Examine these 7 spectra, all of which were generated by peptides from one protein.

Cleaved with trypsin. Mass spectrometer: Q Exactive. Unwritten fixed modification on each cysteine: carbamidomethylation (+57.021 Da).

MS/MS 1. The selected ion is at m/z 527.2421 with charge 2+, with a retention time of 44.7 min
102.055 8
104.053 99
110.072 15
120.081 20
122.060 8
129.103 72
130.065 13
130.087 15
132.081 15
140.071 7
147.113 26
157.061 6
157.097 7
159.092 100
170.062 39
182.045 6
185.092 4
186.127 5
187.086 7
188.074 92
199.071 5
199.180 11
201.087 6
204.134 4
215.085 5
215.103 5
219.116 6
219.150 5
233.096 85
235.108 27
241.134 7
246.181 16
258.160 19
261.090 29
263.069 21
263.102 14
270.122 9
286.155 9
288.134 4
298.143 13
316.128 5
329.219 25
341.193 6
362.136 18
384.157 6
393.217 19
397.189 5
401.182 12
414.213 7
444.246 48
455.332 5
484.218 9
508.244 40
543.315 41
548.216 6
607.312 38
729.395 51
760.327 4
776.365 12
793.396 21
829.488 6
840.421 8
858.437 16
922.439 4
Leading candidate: MEWVDM(+15.99)VK [99%]
Fragment annotation:
102.055 8 E immonium
104.053 99 M immonium
110.072 15 unassigned
120.081 20 unassigned
122.060 8 unassigned
129.103 72 y1-H2O
130.065 13 unassigned
130.087 15 y1-NH3
132.081 15 unassigned
140.071 7 unassigned
147.113 26 y1
157.061 6 unassigned
157.097 7 unassigned
159.092 100 W immonium
170.062 39 unassigned
182.045 6 unassigned
185.092 4 unassigned
186.127 5 unassigned
187.086 7 unassigned
188.074 92 unassigned
199.071 5 unassigned
199.180 11 unassigned
201.087 6 unassigned
204.134 4 unassigned
215.085 5 unassigned
215.103 5 unassigned
219.116 6 unassigned
219.150 5 unassigned
233.096 85 a2
235.108 27 unassigned
241.134 7 unassigned
246.181 16 y2
258.160 19 unassigned
261.090 29 b2
263.069 21 unassigned
263.102 14 unassigned
270.122 9 unassigned
286.155 9 unassigned
288.134 4 unassigned
298.143 13 unassigned
316.128 5 unassigned
329.219 25 y3-CH4SO
341.193 6 unassigned
362.136 18 internal VDM(+15.99)
384.157 6 unassigned
393.217 19 y3
397.189 5 unassigned
401.182 12 internal WVD
414.213 7 unassigned
444.246 48 y4-CH4SO
455.332 5 unassigned
484.218 9 unassigned
508.244 40 y4
543.315 41 y5-CH4SO
548.216 6 internal WVDM(+15.99)
607.312 38 y5
729.395 51 y6-CH4SO
760.327 4 unassigned
776.365 12 y6-NH3
793.396 21 y6
829.488 6 unassigned
840.421 8 unassigned
858.437 16 y7-CH4SO
922.439 4 y7

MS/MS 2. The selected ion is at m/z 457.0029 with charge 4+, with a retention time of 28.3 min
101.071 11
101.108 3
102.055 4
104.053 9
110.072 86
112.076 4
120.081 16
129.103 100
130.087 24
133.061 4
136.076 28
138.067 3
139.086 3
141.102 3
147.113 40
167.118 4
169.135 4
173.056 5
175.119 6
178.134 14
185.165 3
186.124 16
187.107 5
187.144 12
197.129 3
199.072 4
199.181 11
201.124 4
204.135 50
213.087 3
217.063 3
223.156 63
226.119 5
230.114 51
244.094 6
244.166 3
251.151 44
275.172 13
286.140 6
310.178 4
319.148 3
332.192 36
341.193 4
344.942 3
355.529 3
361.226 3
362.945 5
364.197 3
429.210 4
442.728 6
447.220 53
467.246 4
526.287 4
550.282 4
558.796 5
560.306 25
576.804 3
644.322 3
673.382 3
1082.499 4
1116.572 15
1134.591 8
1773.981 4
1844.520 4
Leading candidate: HIKVDKDNTTIIDGAGK [99%]
Fragment annotation:
101.071 11 unassigned
101.108 3 K immonium
102.055 4 unassigned
104.053 9 unassigned
110.072 86 H immonium
112.076 4 unassigned
120.081 16 unassigned
129.103 100 y1-H2O
130.087 24 y1-NH3
133.061 4 unassigned
136.076 28 unassigned
138.067 3 unassigned
139.086 3 unassigned
141.102 3 unassigned
147.113 40 y1
167.118 4 unassigned
169.135 4 unassigned
173.056 5 internal DG
175.119 6 unassigned
178.134 14 unassigned
185.165 3 unassigned
186.124 16 y2-H2O
187.107 5 y2-NH3
187.144 12 unassigned
197.129 3 unassigned
199.072 4 unassigned
199.181 11 unassigned
201.124 4 unassigned
204.135 50 y2
213.087 3 unassigned
217.063 3 unassigned
223.156 63 a2
226.119 5 unassigned
230.114 51 unassigned
244.094 6 internal DGA
244.166 3 unassigned
251.151 44 b2
275.172 13 y3
286.140 6 internal IDG
310.178 4 unassigned
319.148 3 unassigned
332.192 36 y4
341.193 4 unassigned
344.942 3 unassigned
355.529 3 unassigned
361.226 3 b6²⁺
362.945 5 unassigned
364.197 3 unassigned
429.210 4 y5-H2O
442.728 6 unassigned
447.220 53 y5
467.246 4 b8-NH3²⁺
526.287 4 b9²⁺
550.282 4 unassigned
558.796 5 unassigned
560.306 25 y6
576.804 3 b10²⁺
644.322 3 unassigned
673.382 3 y7
1082.499 4 unassigned
1116.572 15 unassigned
1134.591 8 b10-H2O
1773.981 4 unassigned
1844.520 4 unassigned

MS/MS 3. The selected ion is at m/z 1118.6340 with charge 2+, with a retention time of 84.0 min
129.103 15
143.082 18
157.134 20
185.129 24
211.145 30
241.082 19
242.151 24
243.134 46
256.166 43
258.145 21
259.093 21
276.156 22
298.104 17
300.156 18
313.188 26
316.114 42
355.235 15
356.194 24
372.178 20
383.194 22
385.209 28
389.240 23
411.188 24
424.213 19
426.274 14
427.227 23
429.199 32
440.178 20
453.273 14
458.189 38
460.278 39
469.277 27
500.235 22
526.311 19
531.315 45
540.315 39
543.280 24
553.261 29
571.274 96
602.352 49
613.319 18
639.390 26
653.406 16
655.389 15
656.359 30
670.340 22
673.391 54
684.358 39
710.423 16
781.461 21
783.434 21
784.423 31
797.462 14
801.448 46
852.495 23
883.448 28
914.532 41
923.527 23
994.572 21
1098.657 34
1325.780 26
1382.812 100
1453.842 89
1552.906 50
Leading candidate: AAIEEGIVAGGGLALIQAAAALEK [99%]
Fragment annotation:
129.103 15 y1-H2O
143.082 18 b2
157.134 20 internal AI-CO
185.129 24 internal AI
211.145 30 unassigned
241.082 19 internal EE-H2O
242.151 24 internal IQ
243.134 46 internal IE
256.166 43 b3
258.145 21 y2-H2O
259.093 21 internal EE
276.156 22 y2
298.104 17 internal EEG-H2O
300.156 18 internal EGI
313.188 26 internal IQA
316.114 42 internal EEG
355.235 15 internal LIQ
356.194 24 unassigned
372.178 20 internal IEE
383.194 22 unassigned
385.209 28 b4
389.240 23 y3
411.188 24 unassigned
424.213 19 unassigned
426.274 14 internal ALIQ
427.227 23 unassigned
429.199 32 internal IEEG
440.178 20 unassigned
453.273 14 unassigned
458.189 38 unassigned
460.278 39 y4
469.277 27 unassigned
500.235 22 unassigned
526.311 19 unassigned
531.315 45 y5
540.315 39 unassigned
543.280 24 a6
553.261 29 b6-H2O
571.274 96 b6
602.352 49 y6
613.319 18 unassigned
639.390 26 unassigned
653.406 16 unassigned
655.389 15 unassigned
656.359 30 y7-NH3
670.340 22 unassigned
673.391 54 y7
684.358 39 b7
710.423 16 unassigned
781.461 21 unassigned
783.434 21 b8
784.423 31 y8-NH3
797.462 14 unassigned
801.448 46 y8
852.495 23 unassigned
883.448 28 unassigned
914.532 41 y9
923.527 23 unassigned
994.572 21 unassigned
1098.657 34 y11
1325.780 26 y14
1382.812 100 y15
1453.842 89 y16
1552.906 50 y17

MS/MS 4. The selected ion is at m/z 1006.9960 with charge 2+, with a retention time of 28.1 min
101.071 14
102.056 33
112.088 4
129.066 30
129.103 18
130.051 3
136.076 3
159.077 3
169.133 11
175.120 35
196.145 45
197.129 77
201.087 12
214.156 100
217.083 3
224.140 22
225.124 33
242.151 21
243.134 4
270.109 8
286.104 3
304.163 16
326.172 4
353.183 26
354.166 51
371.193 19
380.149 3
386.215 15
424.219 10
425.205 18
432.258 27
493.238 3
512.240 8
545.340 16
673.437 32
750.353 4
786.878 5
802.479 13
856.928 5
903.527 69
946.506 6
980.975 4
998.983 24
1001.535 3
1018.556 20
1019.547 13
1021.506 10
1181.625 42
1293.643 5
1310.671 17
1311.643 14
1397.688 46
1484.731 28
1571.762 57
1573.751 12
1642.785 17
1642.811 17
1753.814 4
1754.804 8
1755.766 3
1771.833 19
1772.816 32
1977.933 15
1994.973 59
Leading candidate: QIEASSSEYDTEKLKER [99%]
Fragment annotation:
101.071 14 a1
102.056 33 E immonium
112.088 4 R-NH3 immonium
129.066 30 unassigned
129.103 18 unassigned
130.051 3 unassigned
136.076 3 Y immonium
159.077 3 internal AS
169.133 11 unassigned
175.120 35 y1
196.145 45 unassigned
197.129 77 unassigned
201.087 12 internal EA
214.156 100 a2
217.083 3 internal SE
224.140 22 b2-H2O
225.124 33 b2-NH3
242.151 21 b2
243.134 4 internal IE
270.109 8 unassigned
286.104 3 unassigned
304.163 16 y2
326.172 4 unassigned
353.183 26 b3-H2O
354.166 51 b3-NH3
371.193 19 b3
380.149 3 internal SEY
386.215 15 unassigned
424.219 10 b4-H2O
425.205 18 b4-NH3
432.258 27 y3
493.238 3 unassigned
512.240 8 b5-NH3
545.340 16 y4
673.437 32 y5
750.353 4 unassigned
786.878 5 unassigned
802.479 13 y6
856.928 5 unassigned
903.527 69 y7
946.506 6 unassigned
980.975 4 unassigned
998.983 24 unassigned
1001.535 3 y8-NH3
1018.556 20 y8
1019.547 13 unassigned
1021.506 10 unassigned
1181.625 42 y9
1293.643 5 y10-NH3
1310.671 17 y10
1311.643 14 unassigned
1397.688 46 y11
1484.731 28 y12
1571.762 57 y13
1573.751 12 unassigned
1642.785 17 y14
1642.811 17 unassigned
1753.814 4 y15-H2O
1754.804 8 y15-NH3
1755.766 3 unassigned
1771.833 19 y15
1772.816 32 unassigned
1977.933 15 unassigned
1994.973 59 unassigned

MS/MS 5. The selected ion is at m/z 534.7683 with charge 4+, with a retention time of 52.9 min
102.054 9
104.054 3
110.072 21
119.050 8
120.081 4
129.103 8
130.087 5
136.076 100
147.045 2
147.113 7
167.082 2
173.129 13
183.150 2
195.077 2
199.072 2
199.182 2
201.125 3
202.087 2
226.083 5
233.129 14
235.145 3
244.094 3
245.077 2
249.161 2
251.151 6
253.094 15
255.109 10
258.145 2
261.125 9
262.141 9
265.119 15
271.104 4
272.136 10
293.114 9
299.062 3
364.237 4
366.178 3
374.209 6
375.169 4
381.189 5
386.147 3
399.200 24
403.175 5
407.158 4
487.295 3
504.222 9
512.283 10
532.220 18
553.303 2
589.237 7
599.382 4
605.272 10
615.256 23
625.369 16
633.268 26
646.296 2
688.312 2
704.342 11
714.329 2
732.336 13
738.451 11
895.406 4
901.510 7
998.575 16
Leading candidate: DRMETVYENPYILIHDK [99%]
Fragment annotation:
102.054 9 E immonium
104.054 3 M immonium
110.072 21 H immonium
119.050 8 unassigned
120.081 4 unassigned
129.103 8 y1-H2O
130.087 5 y1-NH3
136.076 100 Y immonium
147.045 2 unassigned
147.113 7 y1
167.082 2 unassigned
173.129 13 internal TV-CO
183.150 2 unassigned
195.077 2 unassigned
199.072 2 unassigned
199.182 2 unassigned
201.125 3 internal TV
202.087 2 unassigned
226.083 5 internal EN-H2O
233.129 14 internal PY-CO
235.145 3 unassigned
244.094 3 internal EN
245.077 2 unassigned
249.161 2 unassigned
251.151 6 internal IH
253.094 15 internal HD
255.109 10 b2-NH3
258.145 2 unassigned
261.125 9 internal PY
262.141 9 y2
265.119 15 internal YE-CO
271.104 4 unassigned
272.136 10 b2
293.114 9 internal YE
299.062 3 unassigned
364.237 4 internal LIH
366.178 3 internal IHD
374.209 6 internal PYI
375.169 4 internal NPY
381.189 5 y3-H2O
386.147 3 b3-NH3
399.200 24 y3
403.175 5 b3
407.158 4 internal YEN
487.295 3 internal PYIL
504.222 9 a4
512.283 10 y4
532.220 18 b4
553.303 2 unassigned
589.237 7 unassigned
599.382 4 unassigned
605.272 10 a5
615.256 23 b5-H2O
625.369 16 y5
633.268 26 b5
646.296 2 unassigned
688.312 2 unassigned
704.342 11 a6
714.329 2 b6-H2O
732.336 13 b6
738.451 11 y6
895.406 4 b7
901.510 7 y7
998.575 16 y8

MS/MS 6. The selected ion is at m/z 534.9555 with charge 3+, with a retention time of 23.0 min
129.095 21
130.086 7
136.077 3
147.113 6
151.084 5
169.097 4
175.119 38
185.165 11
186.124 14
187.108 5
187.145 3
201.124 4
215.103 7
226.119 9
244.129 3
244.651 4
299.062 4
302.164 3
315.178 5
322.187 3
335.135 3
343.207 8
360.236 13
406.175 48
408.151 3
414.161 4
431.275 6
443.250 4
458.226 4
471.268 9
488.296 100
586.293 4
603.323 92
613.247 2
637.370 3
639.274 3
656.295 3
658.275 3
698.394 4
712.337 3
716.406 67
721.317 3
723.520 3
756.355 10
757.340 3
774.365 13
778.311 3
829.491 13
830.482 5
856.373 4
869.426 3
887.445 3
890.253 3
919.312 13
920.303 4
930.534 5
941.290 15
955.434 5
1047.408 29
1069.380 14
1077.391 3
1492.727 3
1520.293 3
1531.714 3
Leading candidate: VDKDNTTIIDGAGKR [99%]
Fragment annotation:
129.095 21 unassigned
130.086 7 unassigned
136.077 3 unassigned
147.113 6 unassigned
151.084 5 unassigned
169.097 4 unassigned
175.119 38 y1
185.165 11 unassigned
186.124 14 internal GK
187.108 5 a2
187.145 3 unassigned
201.124 4 unassigned
215.103 7 b2
226.119 9 unassigned
244.129 3 internal DK
244.651 4 y5²⁺
299.062 4 unassigned
302.164 3 y6²⁺
315.178 5 unassigned
322.187 3 unassigned
335.135 3 unassigned
343.207 8 y3-NH3
360.236 13 y3
406.175 48 unassigned
408.151 3 unassigned
414.161 4 unassigned
431.275 6 y4
443.250 4 internal TIID
458.226 4 b4
471.268 9 y5-NH3
488.296 100 y5
586.293 4 y6-NH3
603.323 92 y6
613.247 2 unassigned
637.370 3 unassigned
639.274 3 unassigned
656.295 3 b6-NH3
658.275 3 unassigned
698.394 4 y7-H2O
712.337 3 unassigned
716.406 67 y7
721.317 3 unassigned
723.520 3 unassigned
756.355 10 b7-H2O
757.340 3 b7-NH3
774.365 13 b7
778.311 3 unassigned
829.491 13 y8
830.482 5 unassigned
856.373 4 unassigned
869.426 3 unassigned
887.445 3 b8
890.253 3 unassigned
919.312 13 unassigned
920.303 4 unassigned
930.534 5 y9
941.290 15 unassigned
955.434 5 unassigned
1047.408 29 unassigned
1069.380 14 unassigned
1077.391 3 unassigned
1492.727 3 unassigned
1520.293 3 unassigned
1531.714 3 unassigned

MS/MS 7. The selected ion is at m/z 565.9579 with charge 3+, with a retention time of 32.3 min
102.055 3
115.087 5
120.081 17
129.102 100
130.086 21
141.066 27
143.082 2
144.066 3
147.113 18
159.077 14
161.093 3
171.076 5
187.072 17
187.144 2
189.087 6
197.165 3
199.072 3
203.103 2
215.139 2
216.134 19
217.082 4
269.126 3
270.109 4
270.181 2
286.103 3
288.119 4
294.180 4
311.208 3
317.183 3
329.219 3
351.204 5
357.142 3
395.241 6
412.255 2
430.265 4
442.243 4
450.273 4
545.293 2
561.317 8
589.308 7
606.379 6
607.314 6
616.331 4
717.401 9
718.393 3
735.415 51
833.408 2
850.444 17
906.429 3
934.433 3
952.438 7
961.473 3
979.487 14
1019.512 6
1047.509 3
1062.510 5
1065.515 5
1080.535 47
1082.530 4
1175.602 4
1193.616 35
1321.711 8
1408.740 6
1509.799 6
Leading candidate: ADTSKLTEDERVGFK [99%]
Fragment annotation:
102.055 3 E immonium
115.087 5 unassigned
120.081 17 F immonium
129.102 100 y1-H2O
130.086 21 y1-NH3
141.066 27 unassigned
143.082 2 unassigned
144.066 3 unassigned
147.113 18 y1
159.077 14 a2
161.093 3 internal TS-CO
171.076 5 internal TS-H2O
187.072 17 b2
187.144 2 internal LT-CO
189.087 6 internal TS
197.165 3 unassigned
199.072 3 internal DT-H2O
203.103 2 unassigned
215.139 2 internal LT
216.134 19 internal SK
217.082 4 internal DT
269.126 3 unassigned
270.109 4 b3-H2O
270.181 2 unassigned
286.103 3 unassigned
288.119 4 b3
294.180 4 y2
311.208 3 internal SKL-H2O
317.183 3 internal TSK
329.219 3 internal SKL
351.204 5 y3
357.142 3 b4-H2O
395.241 6 unassigned
412.255 2 unassigned
430.265 4 internal TSKL
442.243 4 internal ERVG
450.273 4 y4
545.293 2 unassigned
561.317 8 unassigned
589.308 7 unassigned
606.379 6 y5
607.314 6 unassigned
616.331 4 b6
717.401 9 y6-H2O
718.393 3 y6-NH3
735.415 51 y6
833.408 2 unassigned
850.444 17 y7
906.429 3 unassigned
934.433 3 unassigned
952.438 7 unassigned
961.473 3 y8-H2O
979.487 14 y8
1019.512 6 unassigned
1047.509 3 unassigned
1062.510 5 unassigned
1065.515 5 unassigned
1080.535 47 y9
1082.530 4 unassigned
1175.602 4 y10-H2O
1193.616 35 y10
1321.711 8 y11
1408.740 6 y12
1509.799 6 y13

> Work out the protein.
Chaperonin GroEL (groL, A0A0B7GQ81, Treponema phagedenis).

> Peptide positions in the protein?
DRMETVYENPYILIHDK (208-224), HIKVDKDNTTIIDGAGK (321-337), VDKDNTTIIDGAGKR (324-338), QIEASSSEYDTEKLKER (351-367), AAIEEGIVAGGGLALIQAAAALEK (404-427), ADTSKLTEDERVGFK (428-442), MEWVDMVK (483-490).

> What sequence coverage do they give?
Covered: 99 of 544 residues = 18%.